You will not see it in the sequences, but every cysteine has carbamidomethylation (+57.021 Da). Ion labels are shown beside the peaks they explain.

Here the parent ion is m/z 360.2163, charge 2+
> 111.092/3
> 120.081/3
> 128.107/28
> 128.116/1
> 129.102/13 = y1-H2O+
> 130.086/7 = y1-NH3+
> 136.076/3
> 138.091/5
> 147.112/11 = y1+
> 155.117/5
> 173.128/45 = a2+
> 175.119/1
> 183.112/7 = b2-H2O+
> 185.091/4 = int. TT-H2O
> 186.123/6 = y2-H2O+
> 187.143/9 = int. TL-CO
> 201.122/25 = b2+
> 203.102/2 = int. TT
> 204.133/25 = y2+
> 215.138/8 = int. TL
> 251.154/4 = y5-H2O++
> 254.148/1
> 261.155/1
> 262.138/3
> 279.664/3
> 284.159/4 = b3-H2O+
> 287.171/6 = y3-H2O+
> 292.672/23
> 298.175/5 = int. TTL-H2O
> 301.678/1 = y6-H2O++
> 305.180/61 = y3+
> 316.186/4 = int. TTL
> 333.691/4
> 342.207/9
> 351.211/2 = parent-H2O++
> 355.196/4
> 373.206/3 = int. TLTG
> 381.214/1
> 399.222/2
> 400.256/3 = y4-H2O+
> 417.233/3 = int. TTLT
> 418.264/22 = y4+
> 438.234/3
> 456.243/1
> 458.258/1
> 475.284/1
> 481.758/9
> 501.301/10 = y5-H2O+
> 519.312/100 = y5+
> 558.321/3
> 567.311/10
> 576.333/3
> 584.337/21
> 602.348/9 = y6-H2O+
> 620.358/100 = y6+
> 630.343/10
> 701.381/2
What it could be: {"VTTLTGK": "99%"}
Molecular formula: C31H58N8O11; Calculated monoisotopic mass: 718.4225 Da; Bonds covered: 6 of 6; Protein's organism: Homo sapiens; Precursor neutral mass: 718.418 Da; Order taken from the database: none

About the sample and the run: The sample analysed here came from Homo sapiens. Digest: trypsin. MS/MS fragmentation: HCD.